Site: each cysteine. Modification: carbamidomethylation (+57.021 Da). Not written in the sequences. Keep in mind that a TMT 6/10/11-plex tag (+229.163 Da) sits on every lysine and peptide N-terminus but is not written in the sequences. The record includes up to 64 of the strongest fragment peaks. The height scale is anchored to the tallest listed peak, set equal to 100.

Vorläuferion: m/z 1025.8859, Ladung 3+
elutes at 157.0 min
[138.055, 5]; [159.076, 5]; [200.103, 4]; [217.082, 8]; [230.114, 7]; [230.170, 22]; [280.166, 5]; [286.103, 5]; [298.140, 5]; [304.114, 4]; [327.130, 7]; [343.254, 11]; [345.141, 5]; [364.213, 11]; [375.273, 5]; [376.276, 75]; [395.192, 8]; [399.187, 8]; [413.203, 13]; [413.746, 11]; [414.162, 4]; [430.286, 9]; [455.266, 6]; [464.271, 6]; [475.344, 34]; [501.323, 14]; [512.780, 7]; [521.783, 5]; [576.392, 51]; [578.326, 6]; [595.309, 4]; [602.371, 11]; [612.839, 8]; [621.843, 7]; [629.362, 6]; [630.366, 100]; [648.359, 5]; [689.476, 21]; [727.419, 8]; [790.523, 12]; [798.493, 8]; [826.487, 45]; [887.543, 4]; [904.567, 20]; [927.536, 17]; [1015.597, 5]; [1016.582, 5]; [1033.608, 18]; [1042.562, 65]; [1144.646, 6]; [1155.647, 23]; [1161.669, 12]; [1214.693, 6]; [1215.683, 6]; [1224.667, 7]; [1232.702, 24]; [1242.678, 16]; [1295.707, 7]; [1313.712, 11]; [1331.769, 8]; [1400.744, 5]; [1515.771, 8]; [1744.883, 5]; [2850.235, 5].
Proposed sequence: LSAEPVTDLSASDTQVAQENTLTVK - high
Modifications: only the fixed ones | Molecular formula: C126[13C]8H225N31[15N]2O48 | Calculated mass: 3074.6389 Da | Matched intensity: 86% | Backbone bonds with an ion: 23 of 24 | Source protein: Nesprin-2 (SYNE2, Q8WXH0) | Stretches of unproven order: T14-Q15
Peak identities: {"SA internal": 159.076, "AQ internal": 200.103, "TD internal": 217.082, "TQ internal": 230.114, "whole tag": 230.170, "SDT-H2O internal": 286.103, "AEP internal": 298.140, "SDT internal": 304.114, "DTQ-H2O internal": 327.130, "b1": 343.254, "DTQ internal": 345.141, "y1": 376.276, "PVTD internal": 413.203, "b2": 430.286, "y2": 475.344, "b3": 501.323, "y3": 576.392, "a4": 602.371, "b4": 630.366, "y4": 689.476, "b5": 727.419, "y5": 790.523, "a6": 798.493, "b6": 826.487, "y6-NH3": 887.543, "y6": 904.567, "b7": 927.536, "y7-H2O": 1015.597, "y7-NH3": 1016.582, "y7": 1033.608, "b8": 1042.562, "y8-NH3": 1144.646, "b9": 1155.647, "y8": 1161.669, "y9-H2O": 1214.693, "y9-NH3": 1215.683, "b10-H2O": 1224.667, "y9": 1232.702, "b10": 1242.678, "b11-H2O": 1295.707, "b11": 1313.712, "y10": 1331.769, "b12": 1400.744, "b13": 1515.771, "b15": 1744.883}

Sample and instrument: The sample was sourced from Homo sapiens. enzyme=trypsin. Instrument used: Q Exactive. Fragmentation used: HCD.